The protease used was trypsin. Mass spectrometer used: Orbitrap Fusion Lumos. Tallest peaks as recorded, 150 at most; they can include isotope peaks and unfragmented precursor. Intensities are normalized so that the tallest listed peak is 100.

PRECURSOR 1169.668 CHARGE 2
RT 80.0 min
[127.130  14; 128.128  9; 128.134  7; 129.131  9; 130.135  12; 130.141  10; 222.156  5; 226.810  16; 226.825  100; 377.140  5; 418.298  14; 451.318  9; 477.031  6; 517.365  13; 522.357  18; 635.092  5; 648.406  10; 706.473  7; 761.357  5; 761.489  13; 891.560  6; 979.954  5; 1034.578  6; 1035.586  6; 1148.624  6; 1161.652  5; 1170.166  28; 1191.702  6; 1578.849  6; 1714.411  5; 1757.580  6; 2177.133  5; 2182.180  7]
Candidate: (tmtpro)-LVMLTGDNPTTANAIAK(tmtpro) (high)
Modifications: a TMTpro tag on the N-terminus and a TMTpro tag on K17
Theoretical neutral mass: 2337.3223 Da
Share of listed intensity explained: 44%
Neutral mass: 2337.321 Da
Residues the ladder does not order: T5-D7, P9-T11, A12-N13, A14-I15
Interpreted peaks: 522.357 = y2; 418.298 = b1; 127.130 = reporter; 517.365 = b2; 761.489 = b4; 130.135 = reporter; 130.141 = reporter; 648.406 = b3; 129.131 = reporter; 128.128 = reporter; 451.318 = y1; 706.473 = y4; 128.134 = reporter; 1034.578 = b7; 1035.586 = b7+i; 1148.624 = b8; 891.560 = y6